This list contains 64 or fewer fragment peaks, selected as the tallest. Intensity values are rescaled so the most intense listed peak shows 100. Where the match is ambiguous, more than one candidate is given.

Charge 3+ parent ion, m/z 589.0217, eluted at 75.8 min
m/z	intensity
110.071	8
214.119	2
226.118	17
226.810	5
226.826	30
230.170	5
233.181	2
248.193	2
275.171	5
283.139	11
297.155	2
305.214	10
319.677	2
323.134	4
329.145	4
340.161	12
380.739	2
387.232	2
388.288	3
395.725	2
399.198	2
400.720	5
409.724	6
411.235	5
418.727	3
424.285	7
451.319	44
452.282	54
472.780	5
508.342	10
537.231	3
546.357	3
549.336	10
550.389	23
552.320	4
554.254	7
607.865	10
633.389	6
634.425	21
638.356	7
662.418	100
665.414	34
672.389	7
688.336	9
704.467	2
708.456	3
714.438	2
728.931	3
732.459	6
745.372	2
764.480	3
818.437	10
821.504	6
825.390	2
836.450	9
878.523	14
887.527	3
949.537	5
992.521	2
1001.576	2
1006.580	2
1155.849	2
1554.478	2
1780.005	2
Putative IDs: {"[TMTpro]-FPLPQGGVDVK[TMTpro]": "confident, 99%"}
PTMs: a TMTpro tag on the N-terminus and a TMTpro tag on K11
Calculated mass: 1764.0431 Da
Error: +0.1 ppm
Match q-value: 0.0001
From protein: Hypothetical abductin-like protein (Bd2372, Q6MKL6)
Neutral mass: 1764.043 Da
Peak assignments: 214.12 int(GGV); 226.12 int(PQ); 283.14 int(PQG); 305.21 whole tag; 329.15 int(GGVD); 340.16 int(PQGG); 424.29 a1; 451.32 y1; 452.28 b1; 549.34 b2; 550.39 y2; 552.32 y8 2+; 554.25 int(PQGGVD); 634.43 a3; 662.42 b3; 665.41 y3; 764.48 y4; 821.50 y5; 878.52 y6; 887.53 b5; 1001.58 b7; 1006.58 y7

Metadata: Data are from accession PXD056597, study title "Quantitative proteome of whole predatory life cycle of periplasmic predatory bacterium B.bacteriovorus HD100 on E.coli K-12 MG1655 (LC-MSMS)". The material is from Bdellovibrio bacteriovorus HD100. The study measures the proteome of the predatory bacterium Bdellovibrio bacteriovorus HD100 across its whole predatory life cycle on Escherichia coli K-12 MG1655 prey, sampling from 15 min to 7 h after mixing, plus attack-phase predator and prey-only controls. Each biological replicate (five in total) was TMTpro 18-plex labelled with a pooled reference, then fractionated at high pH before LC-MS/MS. Sample conditions: strain: HD100 and K-12 MG1655; material: cell pellet; genotype: wild type; medium: Ca/HEPES buffer. The sample was digested using trypsin. The mass spectrometer used for acquisition was Orbitrap Fusion Lumos.